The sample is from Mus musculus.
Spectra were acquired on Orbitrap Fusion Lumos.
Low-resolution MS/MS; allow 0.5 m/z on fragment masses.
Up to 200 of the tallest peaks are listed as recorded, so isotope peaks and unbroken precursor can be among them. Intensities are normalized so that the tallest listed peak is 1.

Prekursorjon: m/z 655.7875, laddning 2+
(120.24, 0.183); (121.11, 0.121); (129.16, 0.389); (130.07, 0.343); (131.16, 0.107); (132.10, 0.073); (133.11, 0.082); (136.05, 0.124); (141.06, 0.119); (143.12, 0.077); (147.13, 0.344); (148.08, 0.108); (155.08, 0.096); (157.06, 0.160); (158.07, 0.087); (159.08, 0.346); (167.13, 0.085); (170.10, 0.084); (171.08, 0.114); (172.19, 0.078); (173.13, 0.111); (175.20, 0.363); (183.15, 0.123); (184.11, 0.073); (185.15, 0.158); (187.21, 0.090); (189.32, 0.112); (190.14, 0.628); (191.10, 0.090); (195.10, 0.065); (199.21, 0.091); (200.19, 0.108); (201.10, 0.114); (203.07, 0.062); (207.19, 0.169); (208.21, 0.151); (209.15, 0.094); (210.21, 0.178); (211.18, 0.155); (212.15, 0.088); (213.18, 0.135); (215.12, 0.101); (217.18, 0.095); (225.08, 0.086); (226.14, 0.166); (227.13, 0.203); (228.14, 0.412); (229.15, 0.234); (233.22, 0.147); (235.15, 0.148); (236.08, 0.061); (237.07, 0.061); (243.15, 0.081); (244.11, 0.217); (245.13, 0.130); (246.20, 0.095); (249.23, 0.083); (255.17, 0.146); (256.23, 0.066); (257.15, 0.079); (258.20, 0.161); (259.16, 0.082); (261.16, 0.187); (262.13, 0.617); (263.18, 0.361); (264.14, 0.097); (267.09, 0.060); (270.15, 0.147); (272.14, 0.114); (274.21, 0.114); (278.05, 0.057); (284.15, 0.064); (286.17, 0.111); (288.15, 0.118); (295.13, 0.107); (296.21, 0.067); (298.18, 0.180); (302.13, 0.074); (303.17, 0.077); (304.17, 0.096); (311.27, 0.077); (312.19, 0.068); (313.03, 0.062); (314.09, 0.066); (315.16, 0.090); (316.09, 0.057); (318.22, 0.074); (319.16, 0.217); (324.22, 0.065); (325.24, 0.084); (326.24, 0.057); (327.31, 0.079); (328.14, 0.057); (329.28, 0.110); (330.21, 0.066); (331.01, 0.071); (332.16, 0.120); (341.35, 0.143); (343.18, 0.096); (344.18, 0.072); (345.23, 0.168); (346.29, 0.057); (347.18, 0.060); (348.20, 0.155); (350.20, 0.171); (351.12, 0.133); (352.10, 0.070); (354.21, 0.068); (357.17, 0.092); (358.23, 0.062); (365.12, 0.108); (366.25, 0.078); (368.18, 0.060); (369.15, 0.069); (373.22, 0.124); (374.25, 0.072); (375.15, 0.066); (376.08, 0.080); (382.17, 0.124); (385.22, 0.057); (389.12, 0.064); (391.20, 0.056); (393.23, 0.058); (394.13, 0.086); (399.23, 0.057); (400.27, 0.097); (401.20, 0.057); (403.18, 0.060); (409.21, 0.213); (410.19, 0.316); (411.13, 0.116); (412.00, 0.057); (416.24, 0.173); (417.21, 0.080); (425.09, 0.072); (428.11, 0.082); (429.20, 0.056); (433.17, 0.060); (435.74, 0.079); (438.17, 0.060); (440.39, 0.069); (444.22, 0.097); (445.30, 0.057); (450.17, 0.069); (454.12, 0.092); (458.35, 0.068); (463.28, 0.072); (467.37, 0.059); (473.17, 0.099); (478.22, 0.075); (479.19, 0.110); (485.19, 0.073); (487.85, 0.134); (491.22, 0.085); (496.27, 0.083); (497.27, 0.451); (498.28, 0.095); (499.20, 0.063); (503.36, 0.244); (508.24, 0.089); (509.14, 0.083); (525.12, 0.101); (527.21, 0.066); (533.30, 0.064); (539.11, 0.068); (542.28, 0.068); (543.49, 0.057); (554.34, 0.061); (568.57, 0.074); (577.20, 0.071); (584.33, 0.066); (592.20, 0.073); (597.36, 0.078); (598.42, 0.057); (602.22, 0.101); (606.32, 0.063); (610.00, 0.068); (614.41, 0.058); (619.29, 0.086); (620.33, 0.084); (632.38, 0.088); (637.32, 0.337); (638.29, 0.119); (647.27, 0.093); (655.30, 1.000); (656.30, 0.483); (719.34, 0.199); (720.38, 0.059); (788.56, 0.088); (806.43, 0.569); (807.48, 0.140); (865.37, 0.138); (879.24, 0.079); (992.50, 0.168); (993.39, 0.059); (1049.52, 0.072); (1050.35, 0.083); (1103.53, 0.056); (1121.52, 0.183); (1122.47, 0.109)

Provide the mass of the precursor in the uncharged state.
1309.560 Da, which is the difference m/z − 1.00728 multiplied by 2.

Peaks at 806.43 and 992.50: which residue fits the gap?
Peak-to-peak difference 186.07; matches tryptophan (W), residue mass 186.08.

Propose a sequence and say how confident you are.
[+42.0106]-M[+15.9949]EWSSESAAVR
P(correct): 99%

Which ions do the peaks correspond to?
159.08 = W immonium, 175.20 = y1+, 190.14 = b1+, 274.21 = y2+, 319.16 = b2+, 327.31 = y3-H2O+, 345.23 = y3+, 416.24 = y4+, 503.36 = y5+, 592.20 = b4+, 632.38 = y6+, 719.34 = y7+, 720.38 = y7+ M+1, 806.43 = y8+, 807.48 = y8+ M+1, 992.50 = y9+, 993.39 = y9+ M+1, 1121.52 = y10+, 1122.47 = y10+ M+1

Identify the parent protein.
Endoplasmic reticulum metallopeptidase 1 (Ermp1, Q3UVK0), residues 1 to 11.

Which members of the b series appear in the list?
b1, b2 and b4.